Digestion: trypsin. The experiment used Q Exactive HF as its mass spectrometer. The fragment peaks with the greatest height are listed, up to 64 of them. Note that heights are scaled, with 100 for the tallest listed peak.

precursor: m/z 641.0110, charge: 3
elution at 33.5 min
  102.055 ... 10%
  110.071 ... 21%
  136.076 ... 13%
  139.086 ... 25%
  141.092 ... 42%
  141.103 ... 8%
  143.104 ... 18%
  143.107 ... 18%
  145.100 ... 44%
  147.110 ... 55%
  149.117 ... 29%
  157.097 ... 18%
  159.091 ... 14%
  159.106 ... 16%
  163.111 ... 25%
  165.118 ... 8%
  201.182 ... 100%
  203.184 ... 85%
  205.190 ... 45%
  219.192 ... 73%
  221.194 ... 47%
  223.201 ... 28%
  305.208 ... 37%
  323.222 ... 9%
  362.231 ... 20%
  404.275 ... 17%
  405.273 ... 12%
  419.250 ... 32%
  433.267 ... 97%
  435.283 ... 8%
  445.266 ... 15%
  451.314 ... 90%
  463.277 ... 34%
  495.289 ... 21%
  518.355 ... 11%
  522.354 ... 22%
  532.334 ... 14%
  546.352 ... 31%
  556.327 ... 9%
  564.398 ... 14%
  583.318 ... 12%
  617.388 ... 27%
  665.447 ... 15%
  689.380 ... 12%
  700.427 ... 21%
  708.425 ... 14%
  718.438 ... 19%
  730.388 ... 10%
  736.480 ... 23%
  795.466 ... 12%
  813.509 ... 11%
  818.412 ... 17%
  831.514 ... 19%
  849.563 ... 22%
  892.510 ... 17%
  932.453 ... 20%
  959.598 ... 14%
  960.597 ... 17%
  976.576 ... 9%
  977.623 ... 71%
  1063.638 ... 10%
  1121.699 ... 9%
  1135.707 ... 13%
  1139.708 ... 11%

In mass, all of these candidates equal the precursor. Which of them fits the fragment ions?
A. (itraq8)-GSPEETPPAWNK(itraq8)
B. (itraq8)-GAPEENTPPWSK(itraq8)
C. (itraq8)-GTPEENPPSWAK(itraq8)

(itraq8)-GTPEENPPSWAK(itraq8), option C. Matched fragment ions of the b and y series: 2 for A, 3 for B and 11 for C.

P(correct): 0.99
What each peak is: 451.314 [y1], 305.208 [intact tag], 463.277 [b2], 522.354 [y2], 495.289 [y6^2], 932.453 [b6], 362.231 [b1], 818.412 [b5], 892.510 [y5], 445.266 [b2-18], 708.425 [y3], 159.091 [Imm-W], 532.334 [a3], 689.380 [b4], 795.466 [y4], 102.055 [Imm-E], 435.283 [a2]